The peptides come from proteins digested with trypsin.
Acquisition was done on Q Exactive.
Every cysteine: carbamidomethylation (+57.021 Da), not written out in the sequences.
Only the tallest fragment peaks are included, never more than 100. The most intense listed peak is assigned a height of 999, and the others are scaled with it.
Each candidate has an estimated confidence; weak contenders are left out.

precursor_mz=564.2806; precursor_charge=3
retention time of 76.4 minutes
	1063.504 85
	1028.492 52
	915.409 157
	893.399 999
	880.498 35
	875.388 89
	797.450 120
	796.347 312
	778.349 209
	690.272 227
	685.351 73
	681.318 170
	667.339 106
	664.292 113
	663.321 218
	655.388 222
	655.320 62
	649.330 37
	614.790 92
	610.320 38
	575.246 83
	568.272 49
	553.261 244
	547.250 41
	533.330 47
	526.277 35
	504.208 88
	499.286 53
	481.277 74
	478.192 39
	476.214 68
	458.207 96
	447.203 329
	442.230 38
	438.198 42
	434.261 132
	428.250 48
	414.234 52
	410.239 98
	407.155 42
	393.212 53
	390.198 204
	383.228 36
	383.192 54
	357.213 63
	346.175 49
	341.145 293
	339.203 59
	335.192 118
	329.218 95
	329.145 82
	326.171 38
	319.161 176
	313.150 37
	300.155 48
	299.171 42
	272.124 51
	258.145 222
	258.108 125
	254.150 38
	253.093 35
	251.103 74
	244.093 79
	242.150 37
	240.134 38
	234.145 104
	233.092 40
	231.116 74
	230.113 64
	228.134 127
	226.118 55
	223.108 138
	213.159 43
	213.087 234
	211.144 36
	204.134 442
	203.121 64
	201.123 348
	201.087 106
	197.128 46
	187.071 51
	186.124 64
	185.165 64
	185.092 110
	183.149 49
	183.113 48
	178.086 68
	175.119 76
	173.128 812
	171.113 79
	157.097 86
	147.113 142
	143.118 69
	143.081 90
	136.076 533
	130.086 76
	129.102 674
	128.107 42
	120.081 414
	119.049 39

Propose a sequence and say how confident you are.
SLGVAAEGLPDQYADGK (0.99)

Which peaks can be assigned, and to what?
129.102 is y1-H2O, 130.086 is y1-NH3, 136.076 is Imm-Y, 143.081 is int AA, 143.118 is int LG-CO, 147.113 is y1, 157.097 is int GV, 171.113 is int LG, 173.128 is a2, 183.113 is b2-H2O, 183.149 is int LP-CO, 185.092 is int PD-CO, 186.124 is y2-H2O, 187.071 is int EG, 201.087 is int AE, 201.123 is b2, 204.134 is y2, 211.144 is int LP, 213.087 is int PD, 228.134 is int GVA, 240.134 is b3-H2O, 242.150 is int VAA, 244.093 is int DQ, 258.108 is int AEG, 258.145 is b3, 272.124 is int AAE, 299.171 is int GVAA, 300.155 is int EGL, 319.161 is y3, 326.171 is int LPD, 329.145 is int AAEG, 329.218 is a4, 339.203 is b4-H2O, 341.145 is int PDQ, 357.213 is b4, 383.192 is int GLPD, 390.198 is y4, 407.155 is int DQY, 410.239 is b5-H2O, 428.250 is b5, 438.198 is y8-H2O²⁺, 447.203 is y8²⁺, 478.192 is int DQYA, 481.277 is b6-H2O, 499.286 is b6, 504.208 is int PDQY, 553.261 is y5, 575.246 is int PDQYA, 610.320 is b7-H2O, 664.292 is y6-NH3, 667.339 is b8-H2O, 681.318 is y6, 685.351 is b8, 690.272 is int PDQYAD, 796.347 is y7, 875.388 is y8-H2O, 893.399 is y8, 1063.504 is y10

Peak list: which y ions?
y1, y2, y3, y4, y5, y6, y7, y8 and y10.

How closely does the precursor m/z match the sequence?
A theoretical m/z of 564.2809 puts the error at -0.6 ppm.

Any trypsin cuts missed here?
It has none.